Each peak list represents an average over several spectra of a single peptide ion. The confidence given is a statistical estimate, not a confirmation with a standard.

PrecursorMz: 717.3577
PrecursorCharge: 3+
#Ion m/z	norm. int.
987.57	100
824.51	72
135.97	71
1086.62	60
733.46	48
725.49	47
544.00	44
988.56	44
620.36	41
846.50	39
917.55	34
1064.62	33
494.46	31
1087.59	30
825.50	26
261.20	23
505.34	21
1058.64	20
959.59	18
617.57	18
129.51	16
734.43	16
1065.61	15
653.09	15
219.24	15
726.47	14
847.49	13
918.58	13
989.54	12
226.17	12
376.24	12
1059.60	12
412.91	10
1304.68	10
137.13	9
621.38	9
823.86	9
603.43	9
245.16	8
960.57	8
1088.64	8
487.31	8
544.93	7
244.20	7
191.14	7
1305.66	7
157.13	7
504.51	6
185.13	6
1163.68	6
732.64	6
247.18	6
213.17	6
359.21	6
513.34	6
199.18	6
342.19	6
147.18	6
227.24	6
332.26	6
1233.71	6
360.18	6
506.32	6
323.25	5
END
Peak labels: 135.97 (imm Y), 147.18 (y_1), 226.17 (a_2), 244.20 (y_2-NH3), 261.20 (y_2), 359.21 (y_3-NH3), 376.24 (y_3), 412.91 (b_7(2+)), 487.31 (y_4-H2O), 494.46 (b_8(2+)), 505.34 (y_4), 506.32 (y_4+i), 513.34 (b_4), 544.00 (b_9(2+)), 617.57 (b_10(2+)), 620.36 (y_5), 621.38 (y_5+i), 653.09 (b_11(2+)), 725.49 (b_6), 726.47 (b_6+i), 733.46 (y_6), 734.43 (y_6+i), 823.86 (b_14(2+)), 824.51 (b_7), 825.50 (b_7+i), 846.50 (y_7), 847.49 (y_7+i), 917.55 (y_8), 918.58 (y_8+i), 959.59 (a_8), 987.57 (b_8), 988.56 (b_8+i), 1064.62 (y_9), 1065.61 (y_9+i), 1086.62 (b_9), 1087.59 (b_9+i), 1163.68 (y_10), 1233.71 (b_10), 1304.68 (b_11), 1305.66 (b_11+i)
Possible peptides: {"RPQMPDVYVFALLDEDNK": "near certain"}
Chemical formula: C96H148N24O30S
Calculated mass: 2149.0514 Da
Intensity explained: 83%

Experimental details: Sample organism: Zea mays. Method used for fragmentation: HCD. The fragment scans are low resolution (about ±0.5 m/z).